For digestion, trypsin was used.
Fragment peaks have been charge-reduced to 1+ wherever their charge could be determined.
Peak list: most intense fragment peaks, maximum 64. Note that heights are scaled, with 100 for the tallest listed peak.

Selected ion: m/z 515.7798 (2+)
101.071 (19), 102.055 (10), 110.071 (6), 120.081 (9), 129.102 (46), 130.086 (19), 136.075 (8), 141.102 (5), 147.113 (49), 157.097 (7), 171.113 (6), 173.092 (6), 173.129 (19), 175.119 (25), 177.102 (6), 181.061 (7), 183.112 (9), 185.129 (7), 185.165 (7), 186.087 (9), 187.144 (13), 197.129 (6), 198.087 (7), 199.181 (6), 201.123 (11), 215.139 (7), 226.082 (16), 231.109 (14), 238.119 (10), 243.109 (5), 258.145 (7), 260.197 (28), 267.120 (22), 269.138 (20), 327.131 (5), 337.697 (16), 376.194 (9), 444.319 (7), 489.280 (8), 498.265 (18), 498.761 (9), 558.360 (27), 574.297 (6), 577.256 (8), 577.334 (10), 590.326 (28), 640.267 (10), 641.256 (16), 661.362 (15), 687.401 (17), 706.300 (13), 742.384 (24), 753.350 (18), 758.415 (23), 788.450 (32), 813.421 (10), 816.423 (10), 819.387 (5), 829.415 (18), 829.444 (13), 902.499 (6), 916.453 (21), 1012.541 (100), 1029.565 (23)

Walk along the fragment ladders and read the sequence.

In neutral form, the 2+ precursor at m/z 515.7798 has a mass of 1029.545 Da.

y ladder (C-terminus first), start = water + proton (19.018):
y1 147.113: +128.095 = K
y2 260.197: +113.084 = L/I
y4 444.319: +184.122 = a gap (could be A + L/I, in either order)
y5 558.360: +114.041 = N
y6 687.401: +129.041 = E
y7 788.450: +101.049 = T
y8 902.499: +114.049 = N
What is left from the last y ion to MH+: 128.05 = Q

Result: QNTEN[184.122]LK, incomplete where a mass is shown. I and L are not distinguished.

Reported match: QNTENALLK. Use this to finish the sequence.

Gap 184.122 -> AL (184.121)
Calculated mass 1029.545 Da; observed 1029.545 Da.

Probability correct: 0.99
Labelled peaks:
147.11: y1
129.10: y1-H2O
788.45: y7
260.20: y2
558.36: y5
130.09: y1-NH3
101.07: a1
753.35: b7-H2O
687.40: y6
226.08: b2-NH3
641.26: b6-NH3
102.06: immonium E
640.27: b6-H2O
444.32: y4
902.50: y8
327.13: b3-NH3
243.11: b2